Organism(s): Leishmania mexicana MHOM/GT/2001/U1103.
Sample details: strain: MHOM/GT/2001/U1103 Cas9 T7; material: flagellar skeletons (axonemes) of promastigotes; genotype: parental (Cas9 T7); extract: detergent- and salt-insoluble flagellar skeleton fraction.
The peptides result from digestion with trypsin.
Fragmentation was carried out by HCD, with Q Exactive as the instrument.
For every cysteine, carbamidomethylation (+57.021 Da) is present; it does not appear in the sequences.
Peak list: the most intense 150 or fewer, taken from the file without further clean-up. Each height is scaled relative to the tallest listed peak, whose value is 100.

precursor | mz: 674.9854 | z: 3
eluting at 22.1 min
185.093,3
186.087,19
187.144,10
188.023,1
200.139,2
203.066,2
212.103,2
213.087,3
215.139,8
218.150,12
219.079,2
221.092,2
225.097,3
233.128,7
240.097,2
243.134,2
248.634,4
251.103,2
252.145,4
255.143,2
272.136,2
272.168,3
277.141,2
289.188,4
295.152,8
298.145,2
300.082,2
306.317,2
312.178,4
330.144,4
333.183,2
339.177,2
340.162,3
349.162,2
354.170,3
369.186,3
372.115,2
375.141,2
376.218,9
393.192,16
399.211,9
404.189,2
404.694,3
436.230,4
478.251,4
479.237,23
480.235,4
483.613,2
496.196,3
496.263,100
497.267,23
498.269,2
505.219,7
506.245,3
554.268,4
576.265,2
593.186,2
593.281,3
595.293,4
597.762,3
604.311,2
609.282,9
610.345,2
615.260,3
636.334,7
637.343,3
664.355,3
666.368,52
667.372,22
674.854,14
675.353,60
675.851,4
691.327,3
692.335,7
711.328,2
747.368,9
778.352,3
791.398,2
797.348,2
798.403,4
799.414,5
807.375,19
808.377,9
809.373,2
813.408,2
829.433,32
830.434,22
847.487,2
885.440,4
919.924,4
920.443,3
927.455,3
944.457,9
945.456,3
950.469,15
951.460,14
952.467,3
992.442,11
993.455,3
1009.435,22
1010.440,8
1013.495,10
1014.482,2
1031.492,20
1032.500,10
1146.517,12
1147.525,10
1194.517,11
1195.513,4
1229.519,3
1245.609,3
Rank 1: ANPDRHSVDSDYGLPSHR [99%]
Modifications: none; Elemental formula: C84H127N29O30; Calculated monoisotopic mass: 2021.9304 Da; Explained intensity: 52%; Backbone bonds with an ion: 12 of 17; Order taken from the database: A1-N2, P3-R5, G13-L14, H17-R18
Peak labels:
496.263	y4
666.368	y6
829.433	y7
497.267	y4 isotope
479.237	y4-NH3
830.434	y7 isotope
667.372	y6 isotope
1031.492	y9
186.087	b2
1146.517	y10
992.442	b9
1194.517	b11
1032.500	y9 isotope
1147.525	y10 isotope
399.211	y3
944.457	y8
295.152	y2-NH3
248.634	y4^2
478.251	y4-H2O
1195.513	b11 isotope
312.178	y2
554.268	b5
225.097	internal HS
691.327	b6
593.281	internal PDRHS
369.186	internal PDR
597.762	b11^2
185.093	internal PS
945.456	y8 isotope
213.087	internal PD
506.245	internal PDRH
778.352	b7
272.136	internal DR
498.269	y4 2nd isotope
221.092	internal YG
212.103	internal NP
203.066	internal DS
255.143	a3